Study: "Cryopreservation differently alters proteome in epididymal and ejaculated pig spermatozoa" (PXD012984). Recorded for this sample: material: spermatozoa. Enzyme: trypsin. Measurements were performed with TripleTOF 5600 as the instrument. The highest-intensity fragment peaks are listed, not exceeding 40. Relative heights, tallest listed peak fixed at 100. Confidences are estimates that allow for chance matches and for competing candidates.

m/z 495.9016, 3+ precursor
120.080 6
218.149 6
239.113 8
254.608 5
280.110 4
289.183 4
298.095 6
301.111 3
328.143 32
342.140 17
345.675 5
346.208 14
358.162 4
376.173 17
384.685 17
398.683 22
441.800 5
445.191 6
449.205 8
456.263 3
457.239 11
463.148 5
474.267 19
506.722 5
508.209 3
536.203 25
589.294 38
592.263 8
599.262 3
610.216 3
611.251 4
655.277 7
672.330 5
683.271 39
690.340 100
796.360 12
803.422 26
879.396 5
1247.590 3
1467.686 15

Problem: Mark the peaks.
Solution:
Imm-F 120.080
y2 218.149
b2 239.113
y3 289.183
int. HC[+57.0215] 298.095
b5 2+ 342.140
y7 2+ 345.675
y4 346.208
b3-H2O 358.162
b3 376.173
b6 2+ 398.683
b7 2+ 449.205
y5-NH3 457.239
y5 474.267
b8 2+ 506.722
a4 508.209
b4 536.203
y6 589.294
b10 2+ 599.262
a5 655.277
y7-H2O 672.330
b5 683.271
y7 690.340
b6 796.360
y8 803.422
b7-H2O 879.396
y11 1247.590

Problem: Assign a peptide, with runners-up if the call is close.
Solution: THHC[+57.0215]FLTDQGAAK
Certainty: 99%

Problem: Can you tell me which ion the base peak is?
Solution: The identity of the m/z 690.340 peak is y7: the last 7 residues (TDQGAAK), charge 1+.

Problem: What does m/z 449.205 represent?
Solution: m/z 449.205 is labelled b7 2+, which refers to the first 7 residues (THHCFLT), charge 2+.

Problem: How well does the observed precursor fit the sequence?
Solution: The calculated m/z comes out at 495.9016, for an error of -0.1 ppm.

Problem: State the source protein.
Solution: Isoaspartyl peptidase/L-asparaginase (ASRGL1, A0A4X1VGM4), residues 113 to 125; number of other genes with the same peptide: 4.